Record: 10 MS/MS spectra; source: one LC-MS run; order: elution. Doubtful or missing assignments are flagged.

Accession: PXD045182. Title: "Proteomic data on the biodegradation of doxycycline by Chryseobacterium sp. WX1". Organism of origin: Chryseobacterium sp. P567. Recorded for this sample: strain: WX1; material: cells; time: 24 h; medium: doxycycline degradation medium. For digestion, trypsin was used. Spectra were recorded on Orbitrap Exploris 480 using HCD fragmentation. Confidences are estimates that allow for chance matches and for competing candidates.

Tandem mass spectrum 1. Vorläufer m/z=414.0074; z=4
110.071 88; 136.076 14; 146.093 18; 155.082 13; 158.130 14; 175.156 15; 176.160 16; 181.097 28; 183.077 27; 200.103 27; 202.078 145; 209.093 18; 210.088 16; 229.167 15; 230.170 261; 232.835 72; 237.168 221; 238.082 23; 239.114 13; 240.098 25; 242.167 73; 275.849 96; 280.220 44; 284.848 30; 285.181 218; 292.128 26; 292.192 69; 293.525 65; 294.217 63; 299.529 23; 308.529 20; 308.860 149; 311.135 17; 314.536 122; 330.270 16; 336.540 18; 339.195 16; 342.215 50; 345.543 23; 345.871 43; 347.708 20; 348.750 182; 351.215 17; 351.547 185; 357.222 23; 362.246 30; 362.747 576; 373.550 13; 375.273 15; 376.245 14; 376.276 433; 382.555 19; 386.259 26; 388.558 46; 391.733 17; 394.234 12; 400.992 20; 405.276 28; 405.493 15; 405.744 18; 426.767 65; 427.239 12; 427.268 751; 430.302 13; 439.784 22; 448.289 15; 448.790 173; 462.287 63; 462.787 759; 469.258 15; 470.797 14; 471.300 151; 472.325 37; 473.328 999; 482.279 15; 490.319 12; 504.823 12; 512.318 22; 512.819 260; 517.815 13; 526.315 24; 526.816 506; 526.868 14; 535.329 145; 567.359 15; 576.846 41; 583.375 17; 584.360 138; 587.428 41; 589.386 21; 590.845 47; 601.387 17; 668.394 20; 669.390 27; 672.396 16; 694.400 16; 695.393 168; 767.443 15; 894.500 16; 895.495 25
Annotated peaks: 376.28 y1; 473.33 y2; 237.17 y2++; 601.39 y3; 587.43 b1; 294.22 b1++; 362.75 b2++; 242.17 b2+++; 427.27 b3++; 285.18 b3+++; 462.79 b4++; 308.86 b4+++; 526.82 b5++; 351.55 b5+++; 590.85 b6++; 394.23 b6+++; 583.38 y3-H2O; 584.36 y3-NH3; 517.82 b5-H2O++; 200.10 internal AQ; 110.07 imm. H; 230.17 intact tag
Candidate: (tmt)-K(tmt)HEAQQPK(tmt) [confident, 99%]
Modifications: a TMT 6/10/11-plex tag on the N-terminus, a TMT 6/10/11-plex tag on K1 and a TMT 6/10/11-plex tag on K8; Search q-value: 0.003; Specificity: one end was not made by the enzyme; Stretches of unproven order: none

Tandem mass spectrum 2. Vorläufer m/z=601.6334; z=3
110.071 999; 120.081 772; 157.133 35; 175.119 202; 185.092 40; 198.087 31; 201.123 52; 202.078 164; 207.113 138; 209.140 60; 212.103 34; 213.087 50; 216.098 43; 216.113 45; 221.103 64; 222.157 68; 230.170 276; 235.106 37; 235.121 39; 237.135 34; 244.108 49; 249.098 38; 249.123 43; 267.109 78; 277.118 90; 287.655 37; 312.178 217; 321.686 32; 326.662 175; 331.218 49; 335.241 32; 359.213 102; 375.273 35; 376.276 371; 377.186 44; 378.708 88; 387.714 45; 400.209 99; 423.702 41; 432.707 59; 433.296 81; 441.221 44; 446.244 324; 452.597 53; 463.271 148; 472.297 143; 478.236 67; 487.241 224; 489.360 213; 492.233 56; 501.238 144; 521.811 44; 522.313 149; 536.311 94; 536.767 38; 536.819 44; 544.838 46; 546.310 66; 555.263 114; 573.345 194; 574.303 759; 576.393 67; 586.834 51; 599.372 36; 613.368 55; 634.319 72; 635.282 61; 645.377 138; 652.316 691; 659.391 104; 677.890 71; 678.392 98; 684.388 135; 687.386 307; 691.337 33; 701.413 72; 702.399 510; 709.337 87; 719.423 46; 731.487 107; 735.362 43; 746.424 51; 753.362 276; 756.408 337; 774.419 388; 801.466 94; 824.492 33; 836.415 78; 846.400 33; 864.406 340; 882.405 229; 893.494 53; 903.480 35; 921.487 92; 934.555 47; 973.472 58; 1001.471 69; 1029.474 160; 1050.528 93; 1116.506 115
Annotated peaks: -
Candidate: unidentified

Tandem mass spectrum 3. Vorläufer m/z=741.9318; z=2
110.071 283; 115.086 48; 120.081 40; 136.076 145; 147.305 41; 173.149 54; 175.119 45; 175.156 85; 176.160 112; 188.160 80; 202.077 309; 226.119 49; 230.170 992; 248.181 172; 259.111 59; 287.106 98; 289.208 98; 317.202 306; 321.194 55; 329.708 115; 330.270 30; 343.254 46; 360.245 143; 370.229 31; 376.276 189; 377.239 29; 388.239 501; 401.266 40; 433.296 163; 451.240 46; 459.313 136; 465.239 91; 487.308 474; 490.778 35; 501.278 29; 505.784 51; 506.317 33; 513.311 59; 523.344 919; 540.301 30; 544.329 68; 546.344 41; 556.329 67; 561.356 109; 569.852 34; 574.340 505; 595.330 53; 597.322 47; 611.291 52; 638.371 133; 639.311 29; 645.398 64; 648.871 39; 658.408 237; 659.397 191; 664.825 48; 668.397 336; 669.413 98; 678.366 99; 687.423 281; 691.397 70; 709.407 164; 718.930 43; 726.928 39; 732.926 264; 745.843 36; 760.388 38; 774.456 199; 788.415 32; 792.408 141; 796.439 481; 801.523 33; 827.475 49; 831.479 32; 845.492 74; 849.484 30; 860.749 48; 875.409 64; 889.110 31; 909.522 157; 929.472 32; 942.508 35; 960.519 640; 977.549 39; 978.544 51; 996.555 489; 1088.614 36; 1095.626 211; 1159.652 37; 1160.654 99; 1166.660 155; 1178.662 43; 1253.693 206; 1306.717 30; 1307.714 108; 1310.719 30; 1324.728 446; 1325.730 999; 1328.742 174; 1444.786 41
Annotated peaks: 523.34 y2; 638.37 y3; 709.41 y4; 796.44 y5; 909.52 y6; 996.56 y7; 1095.63 y8; 1166.66 y9; 317.20 b1; 388.24 b2; 487.31 b3; 574.34 b4; 687.42 b5; 774.46 b6; 845.49 b7; 960.52 b8; 659.40 b9++; 506.32 y2-NH3; 691.40 y4-H2O; 978.54 y7-H2O; 370.23 b2-H2O; 556.33 b4-H2O; 669.41 b5-H2O; 827.48 b7-H2O; 942.51 b8-H2O; 289.21 a1; 360.25 a2; 459.31 a3; 546.34 a4; 732.93 parent-H2O++; 544.33 internal ADK(tmt); 120.08 imm. F; 230.17 intact tag
Candidate: (tmt)-SAVSISADK(tmt)F [confident, 99%]
Modifications: a TMT 6/10/11-plex tag on the N-terminus and a TMT 6/10/11-plex tag on K9; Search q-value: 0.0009; Specificity: one end was not made by the enzyme; Stretches of unproven order: none

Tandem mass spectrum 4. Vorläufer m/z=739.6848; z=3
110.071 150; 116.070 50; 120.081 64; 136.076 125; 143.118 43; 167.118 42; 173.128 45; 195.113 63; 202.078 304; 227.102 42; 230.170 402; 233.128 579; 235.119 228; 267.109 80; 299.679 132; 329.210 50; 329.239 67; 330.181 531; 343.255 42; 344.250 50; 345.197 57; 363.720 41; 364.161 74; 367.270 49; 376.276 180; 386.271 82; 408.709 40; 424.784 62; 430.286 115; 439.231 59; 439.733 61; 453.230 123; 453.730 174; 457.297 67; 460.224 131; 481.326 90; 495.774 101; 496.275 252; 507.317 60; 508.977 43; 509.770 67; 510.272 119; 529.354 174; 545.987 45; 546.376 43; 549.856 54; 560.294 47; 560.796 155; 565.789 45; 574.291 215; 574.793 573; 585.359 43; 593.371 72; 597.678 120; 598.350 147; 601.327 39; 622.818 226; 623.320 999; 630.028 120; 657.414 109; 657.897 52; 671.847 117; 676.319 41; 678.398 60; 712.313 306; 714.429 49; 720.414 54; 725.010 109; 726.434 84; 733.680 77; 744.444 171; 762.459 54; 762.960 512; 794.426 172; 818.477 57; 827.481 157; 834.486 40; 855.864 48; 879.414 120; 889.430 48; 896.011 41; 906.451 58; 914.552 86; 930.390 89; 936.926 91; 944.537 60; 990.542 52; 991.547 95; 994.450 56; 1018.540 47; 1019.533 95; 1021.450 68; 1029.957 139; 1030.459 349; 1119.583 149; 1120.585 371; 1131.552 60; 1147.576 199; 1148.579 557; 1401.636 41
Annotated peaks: -
Candidate: unassigned

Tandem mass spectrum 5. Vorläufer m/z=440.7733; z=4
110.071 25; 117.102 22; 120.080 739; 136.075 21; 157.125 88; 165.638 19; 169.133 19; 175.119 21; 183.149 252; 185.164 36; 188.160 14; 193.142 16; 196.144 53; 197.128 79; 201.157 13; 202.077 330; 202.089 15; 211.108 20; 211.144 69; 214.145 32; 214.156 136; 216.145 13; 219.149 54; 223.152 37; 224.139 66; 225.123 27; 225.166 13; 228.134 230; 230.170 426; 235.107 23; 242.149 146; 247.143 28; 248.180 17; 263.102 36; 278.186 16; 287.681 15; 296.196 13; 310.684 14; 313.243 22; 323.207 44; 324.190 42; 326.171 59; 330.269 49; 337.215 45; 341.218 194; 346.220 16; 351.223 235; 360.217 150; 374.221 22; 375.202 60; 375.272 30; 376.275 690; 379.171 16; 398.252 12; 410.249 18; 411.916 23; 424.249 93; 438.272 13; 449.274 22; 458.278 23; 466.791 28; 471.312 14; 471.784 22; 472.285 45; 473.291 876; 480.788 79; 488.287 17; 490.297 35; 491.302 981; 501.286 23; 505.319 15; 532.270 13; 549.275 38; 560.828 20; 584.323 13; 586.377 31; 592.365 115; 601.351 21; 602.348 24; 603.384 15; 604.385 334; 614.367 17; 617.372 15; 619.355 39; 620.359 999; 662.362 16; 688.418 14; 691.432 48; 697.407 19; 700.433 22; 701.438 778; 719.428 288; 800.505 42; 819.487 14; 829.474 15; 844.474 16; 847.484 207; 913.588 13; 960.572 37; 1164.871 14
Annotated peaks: 376.28 y1; 491.30 y2; 604.39 y3; 701.44 y4; 351.22 y4++; 800.51 y5; 913.59 y6; 473.29 b2; 620.36 b3; 310.68 b3++; 719.43 b4; 360.22 b4++; 847.48 b5; 424.25 b5++; 960.57 b6; 480.79 b6++; 586.38 y3-H2O; 602.35 b3-H2O; 829.47 b5-H2O; 471.78 b6-H2O++; 330.27 a1; 592.37 a3; 691.43 a4; 819.49 a5; 169.13 internal VP-CO; 183.15 internal PL-CO; 197.13 internal VP; 211.14 internal PL; 214.16 internal QL-CO; 219.15 internal FV-CO; 228.13 internal VQ; 235.11 internal DF-CO; 242.15 internal QL; 247.14 internal FV; 263.10 internal DF; 326.17 internal PLD; 341.22 internal VQL; 375.20 internal FVQ; 438.27 internal QLVP; 488.29 internal FVQL; 120.08 imm. F; 230.17 intact tag
Candidate: K(tmt)DFVQLVPLDK(tmt) [probable, 95%]
Modifications: a TMT 6/10/11-plex tag on K1 and a TMT 6/10/11-plex tag on K11; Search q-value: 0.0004; Stretches of unproven order: K1-D2

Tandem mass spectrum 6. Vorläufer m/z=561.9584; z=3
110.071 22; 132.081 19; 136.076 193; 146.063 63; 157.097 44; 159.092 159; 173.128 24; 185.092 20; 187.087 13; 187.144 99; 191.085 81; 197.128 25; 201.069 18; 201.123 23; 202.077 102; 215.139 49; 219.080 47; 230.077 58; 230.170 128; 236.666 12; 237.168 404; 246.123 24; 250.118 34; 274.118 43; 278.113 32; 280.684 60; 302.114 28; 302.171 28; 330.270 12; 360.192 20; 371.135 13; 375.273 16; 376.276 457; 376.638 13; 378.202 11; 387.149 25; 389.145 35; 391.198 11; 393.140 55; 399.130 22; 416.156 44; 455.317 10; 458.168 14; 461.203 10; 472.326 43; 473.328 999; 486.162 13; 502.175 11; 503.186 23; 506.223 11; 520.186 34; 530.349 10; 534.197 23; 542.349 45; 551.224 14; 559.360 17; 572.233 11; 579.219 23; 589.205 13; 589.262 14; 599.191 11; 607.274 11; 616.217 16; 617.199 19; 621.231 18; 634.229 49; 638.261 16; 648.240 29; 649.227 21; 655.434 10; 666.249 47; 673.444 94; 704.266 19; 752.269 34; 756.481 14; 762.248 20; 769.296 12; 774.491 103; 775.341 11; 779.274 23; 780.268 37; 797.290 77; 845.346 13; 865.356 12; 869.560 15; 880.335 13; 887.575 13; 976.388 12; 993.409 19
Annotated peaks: 376.28 y1; 473.33 y2; 237.17 y2++; 280.68 y3++; 673.44 y4; 774.49 y5; 887.58 y6; 219.08 b2; 520.19 b4; 634.23 b5; 797.29 b6; 455.32 y2-H2O; 542.35 y3-H2O; 655.43 y4-H2O; 756.48 y5-H2O; 869.56 y6-H2O; 201.07 b2-H2O; 387.15 b3-H2O; 502.18 b4-H2O; 616.22 b5-H2O; 617.20 b5-NH3; 779.27 b6-H2O; 780.27 b6-NH3; 993.41 b8-H2O; 191.09 a2; 769.30 a6; 157.10 internal SP-CO; 173.13 internal IS-CO; 185.09 internal SP; 187.14 internal LT-CO; 197.13 internal LT-H2O; 201.12 internal IS; 215.14 internal LT; 230.08 internal DN; 246.12 internal SW-CO; 250.12 internal NY-CO; 274.12 internal SW; 278.11 internal NY; 302.11 internal WD; 302.17 internal TIS; 360.19 internal YLT-H2O; 371.14 internal SWD-H2O; 378.20 internal YLT; 389.15 internal SWD; 391.20 internal NYL; 393.14 internal DNY; 416.16 internal WDN; 503.19 internal SWDN; 506.22 internal DNYL; 579.22 internal WDNY; 136.08 imm. Y; 159.09 imm. W; 230.17 intact tag
Candidate: MSWDNYLTISPK(tmt) [confident, 99%]
Modifications: a TMT 6/10/11-plex tag on K12; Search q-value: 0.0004; Stretches of unproven order: M1-S2, W3-D4

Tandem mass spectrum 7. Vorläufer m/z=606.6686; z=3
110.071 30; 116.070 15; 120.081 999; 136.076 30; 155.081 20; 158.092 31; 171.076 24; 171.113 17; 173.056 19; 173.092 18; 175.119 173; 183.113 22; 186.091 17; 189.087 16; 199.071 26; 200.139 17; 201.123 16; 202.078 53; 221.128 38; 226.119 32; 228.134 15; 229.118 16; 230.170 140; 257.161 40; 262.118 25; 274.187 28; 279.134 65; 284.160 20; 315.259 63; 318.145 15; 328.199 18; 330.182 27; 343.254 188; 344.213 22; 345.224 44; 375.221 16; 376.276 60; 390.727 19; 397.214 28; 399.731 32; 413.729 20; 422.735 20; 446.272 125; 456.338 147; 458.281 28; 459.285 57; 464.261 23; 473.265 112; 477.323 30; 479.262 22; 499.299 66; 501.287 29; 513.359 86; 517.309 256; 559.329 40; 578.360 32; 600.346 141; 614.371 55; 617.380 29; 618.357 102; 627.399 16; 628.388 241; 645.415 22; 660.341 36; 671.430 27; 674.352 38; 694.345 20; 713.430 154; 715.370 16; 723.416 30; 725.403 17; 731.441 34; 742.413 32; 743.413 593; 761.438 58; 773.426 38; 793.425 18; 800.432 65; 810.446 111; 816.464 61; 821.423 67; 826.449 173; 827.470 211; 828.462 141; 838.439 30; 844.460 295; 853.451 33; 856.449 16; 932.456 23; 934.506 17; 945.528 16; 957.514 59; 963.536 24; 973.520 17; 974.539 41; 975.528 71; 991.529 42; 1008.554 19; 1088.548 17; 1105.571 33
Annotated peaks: 175.12 y1; 274.19 y2; 345.22 y3; 446.27 y4; 517.31 y5; 600.35 y6; 713.43 y7; 827.47 y8; 974.54 y9; 343.25 b1; 456.34 b2; 513.36 b3; 628.39 b4; 743.41 b5; 844.46 b6; 991.53 b7; 1105.57 b8; 158.09 y1-NH3; 257.16 y2-NH3; 328.20 y3-NH3; 499.30 y5-H2O; 810.45 y8-NH3; 957.51 y9-NH3; 479.26 y9-NH3++; 725.40 b5-H2O; 826.45 b6-H2O; 973.52 b7-H2O; 1088.55 b8-NH3; 315.26 a1; 816.46 a6; 963.54 a7; 155.08 internal T(-h2o)A; 171.11 internal LG; 173.06 internal GD; 173.09 internal AT; 200.14 internal NL-CO; 228.13 internal NL; 262.12 internal FN; 120.08 imm. F; 230.17 intact tag
Candidate: (tmt)-ILGDDTFNLT(-h2o)ATAVR [probable, 85%]; or other [unlikely, 15%]
Modifications: a TMT 6/10/11-plex tag on the N-terminus and dehydration on T10; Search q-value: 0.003; Stretches of unproven order: none

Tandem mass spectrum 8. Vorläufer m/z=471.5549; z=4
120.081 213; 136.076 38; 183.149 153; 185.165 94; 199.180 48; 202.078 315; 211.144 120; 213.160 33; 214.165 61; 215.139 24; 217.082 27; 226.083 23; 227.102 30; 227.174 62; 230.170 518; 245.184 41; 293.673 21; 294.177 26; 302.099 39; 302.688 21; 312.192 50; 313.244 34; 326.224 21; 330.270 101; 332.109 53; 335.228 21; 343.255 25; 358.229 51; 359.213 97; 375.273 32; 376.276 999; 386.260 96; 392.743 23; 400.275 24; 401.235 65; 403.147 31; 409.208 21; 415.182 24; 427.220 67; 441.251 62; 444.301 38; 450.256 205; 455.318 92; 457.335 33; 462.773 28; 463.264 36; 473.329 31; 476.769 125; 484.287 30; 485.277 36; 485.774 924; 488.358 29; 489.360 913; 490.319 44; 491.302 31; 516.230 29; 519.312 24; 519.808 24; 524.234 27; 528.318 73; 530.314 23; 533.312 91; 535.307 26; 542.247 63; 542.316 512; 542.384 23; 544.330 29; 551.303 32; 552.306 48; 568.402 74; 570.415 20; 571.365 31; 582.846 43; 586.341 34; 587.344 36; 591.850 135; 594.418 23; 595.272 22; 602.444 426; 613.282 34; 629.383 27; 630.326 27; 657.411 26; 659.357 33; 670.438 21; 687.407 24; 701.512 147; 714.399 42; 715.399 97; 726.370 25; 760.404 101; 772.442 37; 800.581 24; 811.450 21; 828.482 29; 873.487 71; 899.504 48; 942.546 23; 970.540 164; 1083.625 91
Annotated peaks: 376.28 y1; 489.36 y2; 245.18 y2++; 602.44 y3; 701.51 y4; 800.58 y5; 457.34 y6++; 455.32 b2; 568.40 b3; 335.23 b4++; 392.74 b5++; 899.50 b6; 450.26 b6++; 970.54 b7; 485.77 b7++; 1083.63 b8; 542.32 b8++; 591.85 b9++; 326.22 b4-H2O++; 441.25 b6-H2O++; 476.77 b7-H2O++; 533.31 b8-H2O++; 582.85 b9-H2O++; 330.27 a1; 942.55 a7; 183.15 internal PL-CO; 185.17 internal LV-CO; 199.18 internal IL-CO; 211.14 internal PL; 213.16 internal LV; 215.14 internal LT; 217.08 internal TD; 227.17 internal IL; 302.10 internal DDA; 312.19 internal PLT; 332.11 internal TDD; 403.15 internal TDDA; 415.18 internal DDAL; 427.22 internal PLTD; 542.25 internal PLTDD; 613.28 internal PLTDDA; 230.17 intact tag
Candidate: K(tmt)PLTDDALVVILK(tmt) [probable, 90%]; or (tmt)-KPLTDDALVVILK(tmt) [unlikely, 5%]
The fragments leave the site open.
Modifications: a TMT 6/10/11-plex tag on K1 and a TMT 6/10/11-plex tag on K13; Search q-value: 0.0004; Stretches of unproven order: K1-P2

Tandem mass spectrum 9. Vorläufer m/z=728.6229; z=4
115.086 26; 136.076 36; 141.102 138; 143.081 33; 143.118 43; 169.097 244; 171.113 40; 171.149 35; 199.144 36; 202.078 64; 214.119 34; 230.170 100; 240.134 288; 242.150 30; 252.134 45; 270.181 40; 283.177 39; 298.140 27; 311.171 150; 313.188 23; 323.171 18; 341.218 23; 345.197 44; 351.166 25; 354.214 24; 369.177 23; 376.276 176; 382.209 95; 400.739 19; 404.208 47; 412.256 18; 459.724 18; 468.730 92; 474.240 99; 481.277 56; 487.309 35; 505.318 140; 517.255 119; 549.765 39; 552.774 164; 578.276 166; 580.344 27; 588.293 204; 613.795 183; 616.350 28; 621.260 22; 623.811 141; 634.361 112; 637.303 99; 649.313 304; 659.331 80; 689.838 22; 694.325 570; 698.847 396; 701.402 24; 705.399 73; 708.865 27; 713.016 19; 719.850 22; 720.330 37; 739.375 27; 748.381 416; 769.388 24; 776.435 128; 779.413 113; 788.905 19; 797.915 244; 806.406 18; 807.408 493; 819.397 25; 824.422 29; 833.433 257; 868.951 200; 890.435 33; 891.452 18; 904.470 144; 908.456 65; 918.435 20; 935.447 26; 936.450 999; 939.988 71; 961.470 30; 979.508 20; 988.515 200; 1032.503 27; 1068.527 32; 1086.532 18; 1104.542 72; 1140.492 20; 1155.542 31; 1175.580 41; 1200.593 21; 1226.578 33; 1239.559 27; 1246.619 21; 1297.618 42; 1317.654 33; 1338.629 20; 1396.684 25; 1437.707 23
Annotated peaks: 376.28 y1; 505.32 y2; 634.36 y3; 705.40 y4; 776.44 y5; 549.77 y9++; 1155.54 y10; 578.28 y10++; 1226.58 y11; 613.80 y11++; 1297.62 y12; 649.31 y12++; 1396.68 y13; 698.85 y13++; 748.38 y14++; 797.92 y15++; 833.43 y16++; 868.95 y17++; 904.47 y18++; 939.99 y19++; 988.52 y20++; 345.20 b1; 474.24 b2; 637.30 b3; 694.33 b4; 807.41 b5; 936.45 b6; 1104.54 b8; 1175.58 b9; 1246.62 b10; 1317.65 b11; 487.31 y2-H2O; 616.35 y3-H2O; 689.84 y13-H2O++; 739.38 y14-H2O++; 788.91 y15-H2O++; 824.42 y16-H2O++; 979.51 y20-H2O++; 918.44 b6-H2O; 1086.53 b8-H2O; 779.41 a5; 908.46 a6; 115.09 internal AA-CO; 141.10 internal PA-CO; 143.08 internal AA; 143.12 internal GI-CO; 169.10 internal PA; 171.11 internal GI; 171.15 internal VV-CO; 199.14 internal VV; 214.12 internal AAA; 240.13 internal PAA; 242.15 internal AAV; 270.18 internal AVV; 298.14 internal EPA; 311.17 internal PAAA; 313.19 internal AAAV; 341.22 internal AAVV; 369.18 internal EPAA; 382.21 internal PAAAA; 481.28 internal PAAAAV; 136.08 imm. Y; 230.17 intact tag
Candidate: (tmt)-DEYGIEPAAAAVVVAAGGAGDAAEEK(tmt) with a sodium ion in place of a proton (+21.982 Da); the site is not settled [probable, 90%]

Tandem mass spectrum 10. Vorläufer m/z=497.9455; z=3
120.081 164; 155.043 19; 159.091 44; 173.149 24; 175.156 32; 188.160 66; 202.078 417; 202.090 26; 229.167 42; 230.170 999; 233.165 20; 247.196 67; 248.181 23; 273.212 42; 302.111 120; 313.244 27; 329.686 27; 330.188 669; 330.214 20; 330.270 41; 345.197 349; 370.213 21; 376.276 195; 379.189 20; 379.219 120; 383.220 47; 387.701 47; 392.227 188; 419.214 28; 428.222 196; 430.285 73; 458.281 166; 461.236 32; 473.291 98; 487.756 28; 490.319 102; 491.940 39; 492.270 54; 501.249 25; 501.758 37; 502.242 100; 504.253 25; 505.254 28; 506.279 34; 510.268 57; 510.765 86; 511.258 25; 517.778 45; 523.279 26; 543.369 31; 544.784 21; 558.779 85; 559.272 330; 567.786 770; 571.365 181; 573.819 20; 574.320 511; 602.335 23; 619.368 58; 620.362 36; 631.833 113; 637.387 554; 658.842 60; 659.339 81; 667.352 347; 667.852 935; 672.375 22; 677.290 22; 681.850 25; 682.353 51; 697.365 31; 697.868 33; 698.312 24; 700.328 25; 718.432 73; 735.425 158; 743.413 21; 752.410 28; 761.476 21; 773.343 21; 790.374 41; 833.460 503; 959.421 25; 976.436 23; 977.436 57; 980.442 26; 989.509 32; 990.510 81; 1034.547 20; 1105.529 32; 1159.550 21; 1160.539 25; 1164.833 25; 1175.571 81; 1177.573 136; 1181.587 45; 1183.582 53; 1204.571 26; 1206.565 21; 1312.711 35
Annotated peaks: 376.28 y1; 490.32 y2; 637.39 y3; 387.70 y4++; 461.24 y5++; 1034.55 y6; 517.78 y6++; 574.32 y7++; 345.20 b1; 458.28 b2; 571.37 b3; 718.43 b4; 473.29 y2-NH3; 620.36 y3-NH3; 379.19 y4-NH3++; 430.29 a2; 543.37 a3; 491.94 parent-H2O+++; 492.27 parent-NH3+++; 120.08 imm. F; 230.17 intact tag
Candidate: (tmt)-DILFDFNK(tmt), carrying a sodium ion in place of a proton (+21.982 Da) at an undetermined site [probable, 90%]